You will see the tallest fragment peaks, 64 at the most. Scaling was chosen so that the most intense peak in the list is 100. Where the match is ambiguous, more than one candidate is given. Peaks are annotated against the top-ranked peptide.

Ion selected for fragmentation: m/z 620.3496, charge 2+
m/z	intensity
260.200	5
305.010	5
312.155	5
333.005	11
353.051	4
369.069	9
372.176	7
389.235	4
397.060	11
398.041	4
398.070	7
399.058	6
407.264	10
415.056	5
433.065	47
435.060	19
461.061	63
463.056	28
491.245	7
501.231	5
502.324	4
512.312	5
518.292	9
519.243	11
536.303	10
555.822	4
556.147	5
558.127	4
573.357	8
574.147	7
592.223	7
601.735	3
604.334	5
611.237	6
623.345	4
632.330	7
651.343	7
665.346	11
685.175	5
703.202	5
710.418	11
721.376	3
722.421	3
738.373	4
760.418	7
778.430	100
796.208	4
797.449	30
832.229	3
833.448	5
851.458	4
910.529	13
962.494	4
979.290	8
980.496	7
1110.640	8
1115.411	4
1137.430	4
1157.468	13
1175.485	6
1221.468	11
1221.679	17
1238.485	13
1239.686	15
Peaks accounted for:
260.200  y2 +LK
389.235  y3 +E
502.324  y4 +I
573.357  y5 +A
710.418  y6 +H
797.449  y7 +S
910.529  y8 +L
512.312  y9^2+ +L
1110.640  y10 +S
555.822  y10^2+
738.373  b7
851.458  b8 +I
980.496  b9 +E
312.155  b3-H2O
833.448  b8-H2O
962.494  b9-H2O
1239.686  prec
Assignment: ESLLSHAIELK
P(correct): 99%
Could also be: none
Mods: none | Chemical formula: C55H94N14O18 | Theoretical neutral mass: 1238.6871 Da | Matched intensity: 20% | Bond coverage: 9 of 10 | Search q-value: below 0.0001 | Protein: Phospholipase A-2-activating protein (PLAA, A7Z055) | Protein positions: 682-692 | Neutral mass: 1238.685 Da | Order not shown by the fragments: L10-K11

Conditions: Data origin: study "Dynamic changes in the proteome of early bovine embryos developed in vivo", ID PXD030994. The sample was taken from Bos taurus. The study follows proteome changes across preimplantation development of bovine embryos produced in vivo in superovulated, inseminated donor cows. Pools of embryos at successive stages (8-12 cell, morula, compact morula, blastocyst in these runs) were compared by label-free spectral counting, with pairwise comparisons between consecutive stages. Embryo pools lysed, reduced, alkylated and Trypsin/LysC digested with PreOmics iST kit; one embryo-equivalent (~300 ng) on Aurora C18 nanoLC column, 120 min gradient, timsTOF Pro DDA-PASEF; spectral counting quantification. The protein sample was treated with trypsin for digestion. The mass spectrometer used for acquisition was timsTOF Pro.